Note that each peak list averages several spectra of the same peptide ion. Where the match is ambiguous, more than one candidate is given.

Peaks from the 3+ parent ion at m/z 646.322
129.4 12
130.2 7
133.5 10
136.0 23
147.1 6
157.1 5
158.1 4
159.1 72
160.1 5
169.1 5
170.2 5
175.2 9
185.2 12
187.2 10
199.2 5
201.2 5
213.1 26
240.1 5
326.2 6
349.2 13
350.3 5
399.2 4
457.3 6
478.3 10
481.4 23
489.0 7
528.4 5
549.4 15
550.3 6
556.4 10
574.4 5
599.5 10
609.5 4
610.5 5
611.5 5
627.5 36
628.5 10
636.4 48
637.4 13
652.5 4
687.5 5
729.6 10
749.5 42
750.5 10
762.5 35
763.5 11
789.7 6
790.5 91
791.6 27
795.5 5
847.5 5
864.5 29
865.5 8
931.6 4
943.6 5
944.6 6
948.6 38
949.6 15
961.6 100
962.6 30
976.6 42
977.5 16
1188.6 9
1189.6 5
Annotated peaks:
159.1	W immonium
175.2	y1
349.2	y3
457.3	b4
478.3	y4
481.4	y9²⁺
489.0	b8²⁺
549.4	y5
550.3	y5 iso1
556.4	b5
574.4	y10²⁺
599.5	a6
609.5	b6-H2O
610.5	b6-NH3
627.5	b6
628.5	b6 iso1
636.4	y6
637.4	y6 iso1
749.5	y7
750.5	y7 iso1
762.5	a7
790.5	b7
791.6	b7 iso1
847.5	y8-NH3
864.5	y8
865.5	y8 iso1
943.6	y9-H2O
944.6	y9-NH3
961.6	y9
962.6	y9 iso1
976.6	b8
977.5	b8 iso1
1188.6	b10
1189.6	b10 iso1
Best match: RTQAVAYWPDISAESSR, probability 0.99
PTMs: none | Monoisotopic mass: 1935.9439 Da | Intensity explained: 74% | Cleavages seen: 12 of 16 | Stretches of unproven order: R1-A4

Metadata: The specimen is from Zea mays. The method of fragmentation was HCD. Fragment masses are of low resolution, good to about 0.5 m/z.